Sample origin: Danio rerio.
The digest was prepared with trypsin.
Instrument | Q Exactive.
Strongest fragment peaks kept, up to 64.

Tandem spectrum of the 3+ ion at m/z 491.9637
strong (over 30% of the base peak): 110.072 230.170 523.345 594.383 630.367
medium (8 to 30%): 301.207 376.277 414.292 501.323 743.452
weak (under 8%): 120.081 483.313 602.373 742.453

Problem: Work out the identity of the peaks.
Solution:
110.072 imm(H)
630.367 b4
230.170 cleaved tag
523.345 y2
594.383 y3
376.277 y1
501.323 b3
743.452 b5
301.207 b1
414.292 b2
483.313 b3-H2O
602.373 a4
120.081 imm(F)

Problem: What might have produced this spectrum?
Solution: [+229.1629]-ALSELHAFK[+229.1629]
Reliability: 99%
Lower-ranked matches: none

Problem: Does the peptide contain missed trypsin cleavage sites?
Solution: None were missed.

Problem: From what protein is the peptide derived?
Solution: Hemoglobin subunit alpha (hbaa1, Q90487), residues 84 to 92; the same sequence is also encoded elsewhere (other genes: 1).

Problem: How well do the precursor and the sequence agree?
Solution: Expected m/z 491.9658; deviation -4.4 ppm.